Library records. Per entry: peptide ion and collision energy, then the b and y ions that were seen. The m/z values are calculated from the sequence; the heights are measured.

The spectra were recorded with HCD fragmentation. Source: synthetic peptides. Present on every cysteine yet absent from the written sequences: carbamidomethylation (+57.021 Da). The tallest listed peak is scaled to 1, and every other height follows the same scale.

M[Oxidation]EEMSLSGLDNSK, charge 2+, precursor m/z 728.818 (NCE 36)
147.113,0.160 "y1+"
234.145,0.230 "y2+"
277.085,0.780 "b2+"
348.188,0.460 "y3+"
406.128,1.000 "b3+"
463.215,0.450 "y4+"
537.168,0.050 "b4+"
576.299,0.100 "y5+"
624.200,0.030 "b5+"
633.320,0.410 "y6+"
720.352,0.680 "y7+"
833.436,0.260 "y8+"
920.468,0.440 "y9+"
1051.509,0.250 "y10+"
1180.551,0.130 "y11+"
1309.594,0.040 "y12+"

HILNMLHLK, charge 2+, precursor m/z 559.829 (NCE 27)
147.113,0.130 "y1+"
251.150,0.680 "b2+"
260.197,0.150 "y2+"
364.234,0.060 "b3+"
397.256,0.110 "y3+"
430.234,0.480 "b7++"
478.277,0.020 "b4+"
486.776,0.210 "b8++"
491.299,0.040 "y8++"
510.340,0.030 "y4+"
609.318,0.120 "b5+"
641.380,0.030 "y5+"
722.402,0.230 "b6+"
755.423,0.130 "y6+"
859.461,0.120 "b7+"
868.507,1.000 "y7+"
972.545,0.060 "b8+"
981.591,0.230 "y8+"

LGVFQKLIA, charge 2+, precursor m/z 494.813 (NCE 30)
171.113,0.320 "b2+"
203.139,0.250 "y2+"
270.181,0.230 "b3+"
337.205,0.030 "b6++"
360.226,0.070 "y6++"
393.747,0.070 "b7++"
409.760,0.020 "y7++"
417.250,0.040 "b4+"
444.318,0.210 "y4+"
545.308,0.120 "b5+"
572.377,0.170 "y5+"
673.403,0.500 "b6+"
719.445,0.320 "y6+"
786.487,1.000 "b7+"
818.513,0.050 "y7+"
875.535,0.170 "y8+"
899.571,0.050 "b8+"

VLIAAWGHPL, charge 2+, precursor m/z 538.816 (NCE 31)
213.160,1.000 "b2+"
229.155,0.130 "y2+"
326.244,0.220 "b3+"
340.679,0.030 "y6++"
366.214,0.070 "y3+"
397.281,0.070 "b4+"
423.235,0.190 "y4+"
432.740,0.080 "y8++"
609.314,0.290 "y5+"
680.352,0.530 "y6+"
751.389,0.860 "y7+"
864.473,0.730 "y8+"
977.557,0.090 "y9+"